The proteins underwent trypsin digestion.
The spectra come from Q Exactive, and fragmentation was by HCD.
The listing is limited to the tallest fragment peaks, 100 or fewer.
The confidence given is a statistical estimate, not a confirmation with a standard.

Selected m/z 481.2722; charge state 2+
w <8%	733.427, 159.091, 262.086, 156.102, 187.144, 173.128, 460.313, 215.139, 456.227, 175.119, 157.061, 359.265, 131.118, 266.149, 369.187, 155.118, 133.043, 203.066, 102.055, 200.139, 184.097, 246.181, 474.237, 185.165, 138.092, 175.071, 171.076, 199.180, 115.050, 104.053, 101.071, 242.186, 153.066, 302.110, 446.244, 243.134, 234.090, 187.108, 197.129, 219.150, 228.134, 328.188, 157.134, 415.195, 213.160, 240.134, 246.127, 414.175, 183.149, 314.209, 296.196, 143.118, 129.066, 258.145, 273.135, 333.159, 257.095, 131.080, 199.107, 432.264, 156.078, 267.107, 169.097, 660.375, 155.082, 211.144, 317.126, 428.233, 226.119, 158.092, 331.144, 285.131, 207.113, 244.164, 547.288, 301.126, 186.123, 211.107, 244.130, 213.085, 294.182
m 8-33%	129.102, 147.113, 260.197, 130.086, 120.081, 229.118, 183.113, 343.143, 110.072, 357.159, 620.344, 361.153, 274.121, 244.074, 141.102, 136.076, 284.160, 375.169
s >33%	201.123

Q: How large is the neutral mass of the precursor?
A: Mass (neutral) 960.530 Da, computed as (m/z − 1.00728) × 2.

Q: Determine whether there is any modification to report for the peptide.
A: Yes. Mods: carbamidomethylation on C4.

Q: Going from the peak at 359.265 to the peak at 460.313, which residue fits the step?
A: The observed gap, 101.048, agrees with the residue mass of threonine (T), 101.048.

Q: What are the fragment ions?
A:
  147.113 y1 +K
  260.197 y2 +L
  359.265 y3 +V
  460.313 y4 +T
  620.344 y5 +C[Carbamidomethyl]
  733.427 y6 +L
  229.118 b2 +DL
  129.102 y1-18
  130.086 y1-17
  242.186 y2-18
  211.107 b2-18
  201.123 a2
  314.209 a3
  343.143 C[Carbamidomethyl]TV-18 internal
  357.159 LC[Carbamidomethyl]T-18 internal
  361.153 C[Carbamidomethyl]TV internal
  375.169 LC[Carbamidomethyl]T internal
  474.237 LC[Carbamidomethyl]TV internal
  133.043 C(cam) immonium

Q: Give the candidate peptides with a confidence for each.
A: DLLC[Carbamidomethyl]TVLK (99%)

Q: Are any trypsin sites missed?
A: None.